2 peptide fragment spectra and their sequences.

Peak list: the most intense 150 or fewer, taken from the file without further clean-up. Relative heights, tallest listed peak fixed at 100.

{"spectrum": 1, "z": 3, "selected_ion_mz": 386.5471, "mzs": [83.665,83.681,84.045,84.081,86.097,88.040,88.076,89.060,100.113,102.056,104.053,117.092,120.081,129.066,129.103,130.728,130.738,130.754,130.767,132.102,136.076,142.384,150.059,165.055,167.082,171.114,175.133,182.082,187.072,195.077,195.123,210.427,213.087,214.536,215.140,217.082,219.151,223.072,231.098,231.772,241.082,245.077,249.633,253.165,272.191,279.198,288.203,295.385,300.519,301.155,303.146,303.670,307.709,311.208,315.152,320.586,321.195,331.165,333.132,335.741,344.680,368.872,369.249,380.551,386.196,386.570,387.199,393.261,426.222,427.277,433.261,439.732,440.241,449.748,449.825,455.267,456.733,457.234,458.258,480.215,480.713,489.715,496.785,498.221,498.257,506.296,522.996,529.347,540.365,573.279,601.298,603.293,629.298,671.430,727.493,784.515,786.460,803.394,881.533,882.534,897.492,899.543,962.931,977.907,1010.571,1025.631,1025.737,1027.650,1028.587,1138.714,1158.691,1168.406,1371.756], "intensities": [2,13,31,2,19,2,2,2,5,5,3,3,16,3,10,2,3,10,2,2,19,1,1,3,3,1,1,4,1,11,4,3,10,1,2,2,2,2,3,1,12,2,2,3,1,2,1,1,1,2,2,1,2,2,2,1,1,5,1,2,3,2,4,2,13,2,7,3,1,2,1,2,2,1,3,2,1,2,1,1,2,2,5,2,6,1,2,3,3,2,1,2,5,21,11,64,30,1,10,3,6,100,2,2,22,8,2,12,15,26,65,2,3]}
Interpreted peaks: 132.102 -> y1 +I; 288.203 -> y2 +R; 279.198 -> y4++ +IR; 335.741 -> y5++ +I; 727.493 -> y6 +G; 784.515 -> y7 +G; 899.543 -> y8 +D; 300.519 -> y8+++; 1028.587 -> y9 +E; 427.277 -> y3-NH3; 540.365 -> y4-NH3; 881.533 -> y8-H2O; 1010.571 -> y9-H2O; 241.082 -> b2-H2O; 102.056 -> a1; 231.098 -> a2; 84.045 -> E-H2O immonium; 86.097 -> L/I immonium; 88.040 -> D immonium; 882.534 -> y8-H2O 13C
What it could be: {"EEDGGIIRRI": 0.99}
Intensity explained: 41%

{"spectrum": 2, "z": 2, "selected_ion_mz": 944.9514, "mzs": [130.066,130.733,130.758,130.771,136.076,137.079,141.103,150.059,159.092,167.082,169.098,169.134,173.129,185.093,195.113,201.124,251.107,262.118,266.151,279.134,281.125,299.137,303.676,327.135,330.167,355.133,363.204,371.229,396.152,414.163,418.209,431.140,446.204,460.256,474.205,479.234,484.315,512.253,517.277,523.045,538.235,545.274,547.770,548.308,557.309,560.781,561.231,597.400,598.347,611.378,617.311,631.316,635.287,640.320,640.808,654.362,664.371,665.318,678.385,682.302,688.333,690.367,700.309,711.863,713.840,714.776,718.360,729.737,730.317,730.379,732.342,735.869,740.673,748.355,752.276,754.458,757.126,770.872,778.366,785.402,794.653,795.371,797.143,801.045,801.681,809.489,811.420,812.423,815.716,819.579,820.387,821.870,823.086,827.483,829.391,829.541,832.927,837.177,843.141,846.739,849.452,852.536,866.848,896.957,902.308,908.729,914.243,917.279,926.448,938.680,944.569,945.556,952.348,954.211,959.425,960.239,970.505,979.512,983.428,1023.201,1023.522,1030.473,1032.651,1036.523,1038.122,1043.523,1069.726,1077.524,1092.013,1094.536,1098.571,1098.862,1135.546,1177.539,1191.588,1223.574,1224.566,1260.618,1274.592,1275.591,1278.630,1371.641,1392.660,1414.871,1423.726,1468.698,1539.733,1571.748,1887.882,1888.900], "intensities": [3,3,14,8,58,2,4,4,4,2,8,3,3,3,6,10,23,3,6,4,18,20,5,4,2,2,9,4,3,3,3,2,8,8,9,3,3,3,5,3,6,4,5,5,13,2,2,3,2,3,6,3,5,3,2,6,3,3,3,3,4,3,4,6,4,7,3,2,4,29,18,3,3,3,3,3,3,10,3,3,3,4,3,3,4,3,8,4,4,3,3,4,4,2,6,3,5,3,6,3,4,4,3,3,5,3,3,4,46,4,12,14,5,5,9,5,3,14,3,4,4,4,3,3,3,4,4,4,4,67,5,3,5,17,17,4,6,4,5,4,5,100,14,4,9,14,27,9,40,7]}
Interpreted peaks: 150.059 -> y1 +M; 251.107 -> y2 +T; 795.371 -> y7; 169.098 -> b2 +AP; 266.151 -> b3 +P; 363.204 -> b4 +P; 460.256 -> b5 +P; 557.309 -> b6 +P; 654.362 -> b7 +P; 979.512 -> b10 +PPM; 1094.536 -> b11 +D; 1191.588 -> b12 +P; 1278.630 -> b13 +S; 1392.660 -> b14 +N; 1539.733 -> b15 +F; 479.234 -> y4-H2O; 1260.618 -> b13-H2O; 141.103 -> a2; 1888.900 -> precursor; 281.125 -> internal-PSN-H2O; 299.137 -> internal-PSN; 414.163 -> internal-DPSN; 446.204 -> internal-PSNF; 538.235 -> internal-PPPMD; 545.274 -> internal-PSNFV; 617.311 -> internal-PPPPPM; 635.287 -> internal-PPPPMD
What it could be: {"APPPPPPPPMDPSNFVTM": 0.98}
Intensity explained: 28%

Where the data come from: The origin of the sample is Homo sapiens. Sample details: material: xenograft tumor from NSG mouse; clinical group: acute myeloid leukemia; extract: MHC class I peptides. The peptides went into the measurement without being digested by a protease. The measurements were made on Q Exactive HF.